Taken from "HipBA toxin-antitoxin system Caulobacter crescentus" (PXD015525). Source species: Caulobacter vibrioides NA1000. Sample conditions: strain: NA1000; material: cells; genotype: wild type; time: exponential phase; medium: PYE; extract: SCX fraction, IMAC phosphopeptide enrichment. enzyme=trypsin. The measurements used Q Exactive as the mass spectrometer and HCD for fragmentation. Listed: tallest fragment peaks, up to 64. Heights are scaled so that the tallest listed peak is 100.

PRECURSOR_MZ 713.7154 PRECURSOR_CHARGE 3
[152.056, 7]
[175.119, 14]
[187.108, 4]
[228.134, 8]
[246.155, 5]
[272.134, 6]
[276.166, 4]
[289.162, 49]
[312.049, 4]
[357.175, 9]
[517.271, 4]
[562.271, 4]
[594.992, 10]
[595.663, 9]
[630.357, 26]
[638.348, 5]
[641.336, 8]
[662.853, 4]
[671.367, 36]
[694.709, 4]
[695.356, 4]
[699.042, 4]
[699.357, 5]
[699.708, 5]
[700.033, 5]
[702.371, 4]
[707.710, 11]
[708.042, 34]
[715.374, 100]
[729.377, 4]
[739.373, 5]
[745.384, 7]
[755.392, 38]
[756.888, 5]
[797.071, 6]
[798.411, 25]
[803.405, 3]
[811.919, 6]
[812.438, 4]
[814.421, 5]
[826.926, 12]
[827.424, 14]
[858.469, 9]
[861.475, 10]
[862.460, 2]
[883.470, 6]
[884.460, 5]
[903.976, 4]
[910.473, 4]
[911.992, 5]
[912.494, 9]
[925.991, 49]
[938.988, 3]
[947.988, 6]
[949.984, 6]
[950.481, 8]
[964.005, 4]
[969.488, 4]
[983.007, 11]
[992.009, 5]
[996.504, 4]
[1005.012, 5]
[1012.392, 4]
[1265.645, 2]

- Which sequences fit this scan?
  LNELGRDNGVGRLDLVENR (confidence 0.99)

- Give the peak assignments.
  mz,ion
175.119,y1
228.134,b2
272.134,y2-NH3
289.162,y2
357.175,b3
517.271,y4
594.992,y16+++
630.357,y5
641.336,b12++
662.853,y12-NH3++
671.367,y12++
707.710,prec-H2O+++
708.042,prec-NH3+++
745.384,y6
755.392,b14++
798.411,b7
826.926,y15-NH3++
827.424,y15-NH3++ M+1
858.469,y7
861.475,b16++
883.470,y16-NH3++
925.991,b17++
947.988,y17-NH3++
983.007,b18++
1005.012,y18-NH3++